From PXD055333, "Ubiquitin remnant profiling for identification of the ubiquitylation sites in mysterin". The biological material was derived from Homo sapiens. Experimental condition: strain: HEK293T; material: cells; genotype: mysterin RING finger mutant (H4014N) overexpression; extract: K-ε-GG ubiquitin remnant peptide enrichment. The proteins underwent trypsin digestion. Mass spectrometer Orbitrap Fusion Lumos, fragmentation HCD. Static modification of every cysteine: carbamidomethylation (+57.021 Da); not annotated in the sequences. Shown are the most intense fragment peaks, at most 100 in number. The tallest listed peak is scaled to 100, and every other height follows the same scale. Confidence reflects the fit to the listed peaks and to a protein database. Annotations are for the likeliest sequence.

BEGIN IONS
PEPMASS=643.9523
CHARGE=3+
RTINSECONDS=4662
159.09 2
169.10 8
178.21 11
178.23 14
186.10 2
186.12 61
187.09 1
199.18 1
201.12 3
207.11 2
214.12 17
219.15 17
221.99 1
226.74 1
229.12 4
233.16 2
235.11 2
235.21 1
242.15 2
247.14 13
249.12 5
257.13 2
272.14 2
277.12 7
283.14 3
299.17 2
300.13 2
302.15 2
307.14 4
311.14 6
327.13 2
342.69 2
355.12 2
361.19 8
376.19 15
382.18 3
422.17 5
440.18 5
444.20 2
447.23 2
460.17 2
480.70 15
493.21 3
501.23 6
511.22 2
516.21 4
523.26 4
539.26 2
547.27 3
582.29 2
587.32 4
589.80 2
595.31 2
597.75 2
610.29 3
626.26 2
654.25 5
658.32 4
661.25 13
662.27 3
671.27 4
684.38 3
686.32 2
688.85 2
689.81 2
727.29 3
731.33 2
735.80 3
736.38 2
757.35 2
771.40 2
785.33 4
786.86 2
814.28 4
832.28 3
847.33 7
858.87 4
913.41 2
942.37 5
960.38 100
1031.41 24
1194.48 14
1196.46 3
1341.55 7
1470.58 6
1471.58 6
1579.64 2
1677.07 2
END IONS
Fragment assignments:
y2 +CK 307.14
y3 +H 444.20
y4 +G 501.23
y5 +C 661.25
y6 +W 847.33
y7 +P(ox) 960.38
y7++ 480.70
y8 +A 1031.41
y8++ 516.21
y9 +Y 1194.48
y9++ 597.75
y10 +F 1341.55
y10++ 671.27
y11 +E 1470.58
y11++ 735.80
y12++ +V 785.33
y13++ +F 858.87
b2 +NV 214.12
b3 +F 361.19
y11-NH3++ 727.29
a2 186.12
internal VE-CO 201.12
internal VF-CO 219.15
internal VE 229.12
internal VF 247.14
internal EF-CO 249.12
internal P(ox)W-CO 272.14
internal EF 277.12
internal FY-CO 283.14
internal P(ox)W 300.13
internal FY 311.14
internal CGH 355.12
internal FVE 376.19
internal FYA 382.18
internal EFY-H2O 422.17
internal EFY 440.18
internal EFYA 511.22
internal FVEF 523.26
internal P(ox)WCGH 654.25
internal P(ox)WCGHC 814.28
Imm-W 159.09
y11 iso1 1471.58
Candidate peptides: {"NVFVEFYAP(ox)WCGHCK": "90%"}
Modifications: oxidation on P9
Monoisotopic mass: 1928.8338 Da
Precursor mass error: +0.7 ppm
Explained intensity: 77%
Protein match: Protein disulfide-isomerase (P4HB, P07237)
Species: Homo sapiens
Measured neutral mass: 1928.835 Da
Residues the ladder does not order: N1-V2, C14-K15